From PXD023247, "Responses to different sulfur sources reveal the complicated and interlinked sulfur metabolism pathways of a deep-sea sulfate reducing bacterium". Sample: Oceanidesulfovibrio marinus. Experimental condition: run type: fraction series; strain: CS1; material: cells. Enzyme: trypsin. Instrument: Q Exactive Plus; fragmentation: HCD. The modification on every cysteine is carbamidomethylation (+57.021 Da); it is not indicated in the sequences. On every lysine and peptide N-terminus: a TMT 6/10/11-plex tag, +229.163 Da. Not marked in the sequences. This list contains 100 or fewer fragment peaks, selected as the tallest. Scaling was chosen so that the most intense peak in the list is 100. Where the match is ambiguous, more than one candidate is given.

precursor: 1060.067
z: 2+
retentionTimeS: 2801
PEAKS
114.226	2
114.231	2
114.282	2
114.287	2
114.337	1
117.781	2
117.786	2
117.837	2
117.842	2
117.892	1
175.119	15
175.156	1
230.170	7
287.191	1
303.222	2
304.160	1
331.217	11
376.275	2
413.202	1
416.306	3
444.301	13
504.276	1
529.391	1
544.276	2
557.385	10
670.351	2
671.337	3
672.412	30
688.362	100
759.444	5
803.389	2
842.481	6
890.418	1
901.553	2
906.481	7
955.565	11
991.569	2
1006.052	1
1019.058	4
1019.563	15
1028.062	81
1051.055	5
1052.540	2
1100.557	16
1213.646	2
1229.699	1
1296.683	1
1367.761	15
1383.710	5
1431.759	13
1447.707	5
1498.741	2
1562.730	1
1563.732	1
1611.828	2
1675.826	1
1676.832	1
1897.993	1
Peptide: TILDSM(ox)IPLSDPSSLER [0.99]
Matched intensity: 92% | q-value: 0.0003 | From protein: CBS domain-containing protein (DQK91_06750, A0A6P1ZIB9) | Residues: 68-84 | Protein's organism: Oceanidesulfovibrio marinus | Cleavage: one end was not made by the enzyme | Order not fixed by the main ion series: P8-L9, P12-S13, S14-L15
Peak identities: y1 = 175.119, intact tag = 230.170, a1 = 303.222, y2 = 304.160, b1 = 331.217, int. PLSD = 413.202, a2 = 416.306, b2 = 444.301, y4 = 504.276, a3 = 529.391, b3 = 557.385, y6-H2O = 670.351, y6-NH3 = 671.337, b4 = 672.412, y6 = 688.362, b5 = 759.444, y7 = 803.389, b6-CH4SO = 842.481, y8 = 890.418, b6 = 906.481, b7-CH4SO = 955.565, a7 = 991.569, b7 = 1019.563, parent-CH4SO 2+ = 1028.062, parent-H2O 2+ = 1051.055, y10 = 1100.557, y11 = 1213.646, b9 = 1229.699, y12-CH4SO = 1296.683, b11-CH4SO = 1367.761, y13-CH4SO = 1383.710, b11 = 1431.759, y13 = 1447.707, y14-CH4SO = 1498.741, y14 = 1562.730, y14 iso1 = 1563.732, y15-CH4SO = 1611.828, y15 = 1675.826, y15 iso1 = 1676.832